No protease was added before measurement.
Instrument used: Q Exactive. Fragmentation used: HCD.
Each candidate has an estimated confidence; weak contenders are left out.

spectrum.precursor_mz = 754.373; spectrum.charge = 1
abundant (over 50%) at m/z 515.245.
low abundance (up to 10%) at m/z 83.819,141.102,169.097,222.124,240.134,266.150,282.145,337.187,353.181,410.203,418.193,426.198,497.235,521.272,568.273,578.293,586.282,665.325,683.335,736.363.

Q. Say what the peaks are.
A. 418.193: y5+, 515.245: y6+ +P, 586.282: y7+ +A, 683.335: y8+ +P, 169.097: b2+ +AP, 240.134: b3+ +A, 337.187: b4+ +P, 521.272: b6+ +PS, 578.293: b7+ +G, 665.325: b8+ +S, 497.235: y6-H2O+, 568.273: y7-H2O+, 141.102: a2+, 736.363: p-H2O+, 266.150: int(PAP), 282.145: int(PPS), 353.181: int(APPS), 426.198: int(PPSGS)

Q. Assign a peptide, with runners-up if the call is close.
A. APAPPSGSA (confidence 0.99)

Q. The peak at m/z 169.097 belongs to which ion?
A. The signal at m/z 169.097 is annotated b2+: the first 2 residues (AP), charge 1+.

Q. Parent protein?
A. Pro-adrenomedullin (ADM, P35318), residues 173 to 181.

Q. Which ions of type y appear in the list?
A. y5, y6, y7 and y8.

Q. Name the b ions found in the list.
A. b2, b3, b4, b6, b7 and b8.